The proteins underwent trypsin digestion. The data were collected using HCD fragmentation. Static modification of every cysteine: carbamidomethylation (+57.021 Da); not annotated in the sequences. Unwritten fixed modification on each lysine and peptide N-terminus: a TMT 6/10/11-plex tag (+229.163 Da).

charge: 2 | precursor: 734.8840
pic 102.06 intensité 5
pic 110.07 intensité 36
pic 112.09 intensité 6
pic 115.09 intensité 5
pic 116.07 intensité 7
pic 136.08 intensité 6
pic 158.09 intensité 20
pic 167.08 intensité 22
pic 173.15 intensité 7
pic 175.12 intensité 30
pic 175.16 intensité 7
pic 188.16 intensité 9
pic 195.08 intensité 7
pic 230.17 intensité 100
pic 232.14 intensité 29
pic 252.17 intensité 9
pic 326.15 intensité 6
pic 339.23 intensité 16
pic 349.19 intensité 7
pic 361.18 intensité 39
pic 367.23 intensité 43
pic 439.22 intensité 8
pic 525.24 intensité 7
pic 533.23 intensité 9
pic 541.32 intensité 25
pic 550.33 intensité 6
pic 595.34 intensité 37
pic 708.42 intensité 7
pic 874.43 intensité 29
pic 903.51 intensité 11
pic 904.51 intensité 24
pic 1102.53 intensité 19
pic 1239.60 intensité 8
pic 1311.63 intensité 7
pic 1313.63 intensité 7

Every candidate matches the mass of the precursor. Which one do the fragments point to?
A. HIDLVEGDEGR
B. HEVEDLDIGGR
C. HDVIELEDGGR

A fits best.

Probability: 99%
Annotated peaks: 102.06 imm. E, 110.07 imm. H, 112.09 imm. R-NH3, 158.09 y1-NH3, 175.12 y1, 230.17 cleaved tag, 232.14 y2, 339.23 a1, 361.18 y3, 367.23 b1, 533.23 y5, 595.34 b3, 708.42 b4, 874.43 y8, 1102.53 y10